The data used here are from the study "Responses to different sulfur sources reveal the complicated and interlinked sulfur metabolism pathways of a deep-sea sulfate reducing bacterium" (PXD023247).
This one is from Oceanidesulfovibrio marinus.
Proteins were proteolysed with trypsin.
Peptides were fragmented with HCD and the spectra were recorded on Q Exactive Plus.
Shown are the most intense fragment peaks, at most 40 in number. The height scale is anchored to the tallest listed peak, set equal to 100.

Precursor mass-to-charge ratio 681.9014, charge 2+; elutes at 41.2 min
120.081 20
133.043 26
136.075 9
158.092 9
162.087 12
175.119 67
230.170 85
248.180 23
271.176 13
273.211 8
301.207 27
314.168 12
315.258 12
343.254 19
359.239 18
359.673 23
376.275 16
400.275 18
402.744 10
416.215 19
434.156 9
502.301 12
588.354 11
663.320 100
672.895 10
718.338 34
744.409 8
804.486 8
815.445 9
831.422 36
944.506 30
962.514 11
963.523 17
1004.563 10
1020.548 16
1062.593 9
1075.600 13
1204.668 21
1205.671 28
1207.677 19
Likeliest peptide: [+229.1629]-ISQGEAFLLR
Estimated confidence: confident
Formula: C59[13C]4H104N15[15N]O17
Error: +0.9 ppm
Explained intensity: 38%
Cleavages seen: 6 of 9
Order not shown by the fragments: S2-E5
Explained peaks:
120.081 20 imm(F)
133.043 26 ?
136.075 9 ?
158.092 9 y1-17
162.087 12 ?
175.119 67 y1
230.170 85 tag ion
248.180 23 ?
271.176 13 y2-17
273.211 8 ?
301.207 27 ?
314.168 12 ?
315.258 12 a1
343.254 19 b1
359.239 18 ?
359.673 23 ?
376.275 16 ?
400.275 18 ?
402.744 10 ?
416.215 19 ?
434.156 9 ?
502.301 12 ?
588.354 11 ?
663.320 100 ?
672.895 10 prec-18^2
718.338 34 ?
744.409 8 b5
804.486 8 ?
815.445 9 b6
831.422 36 ?
944.506 30 b7-18
962.514 11 b7
963.523 17 ?
1004.563 10 ?
1020.548 16 y9
1062.593 9 ?
1075.600 13 b8
1204.668 21 ?
1205.671 28 ?
1207.677 19 ?